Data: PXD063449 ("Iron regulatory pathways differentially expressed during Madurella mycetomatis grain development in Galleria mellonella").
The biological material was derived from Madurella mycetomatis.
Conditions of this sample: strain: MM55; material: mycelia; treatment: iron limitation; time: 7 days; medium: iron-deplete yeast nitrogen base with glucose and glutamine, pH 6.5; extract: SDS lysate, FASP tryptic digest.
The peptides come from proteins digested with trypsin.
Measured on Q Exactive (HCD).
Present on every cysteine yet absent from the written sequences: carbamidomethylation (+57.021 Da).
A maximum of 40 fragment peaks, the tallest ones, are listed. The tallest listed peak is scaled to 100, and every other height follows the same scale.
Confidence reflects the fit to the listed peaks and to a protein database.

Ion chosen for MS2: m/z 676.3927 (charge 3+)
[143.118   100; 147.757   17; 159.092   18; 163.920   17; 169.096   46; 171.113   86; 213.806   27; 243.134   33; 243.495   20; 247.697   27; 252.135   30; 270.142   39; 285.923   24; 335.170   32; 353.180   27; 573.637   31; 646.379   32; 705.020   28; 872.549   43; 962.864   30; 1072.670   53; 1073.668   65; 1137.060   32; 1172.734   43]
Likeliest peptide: AVVSEPATTVISLLEELKK
Certainty: tentative, 60%
Other possibilities: none
Measured neutral mass: 2026.156 Da
Explained peaks:
[143.118   100 [a2]; 147.757   17 [?]; 159.092   18 [?]; 163.920   17 [?]; 169.096   46 [?]; 171.113   86 [b2]; 213.806   27 [?]; 243.134   33 [?]; 243.495   20 [?]; 247.697   27 [?]; 252.135   30 [?]; 270.142   39 [?]; 285.923   24 [?]; 335.170   32 [?]; 353.180   27 [?]; 573.637   31 [?]; 646.379   32 [y5]; 705.020   28 [?]; 872.549   43 [y7]; 962.864   30 [?]; 1072.670   53 [y9]; 1073.668   65 [y9 isotope]; 1137.060   32 [?]; 1172.734   43 [?]]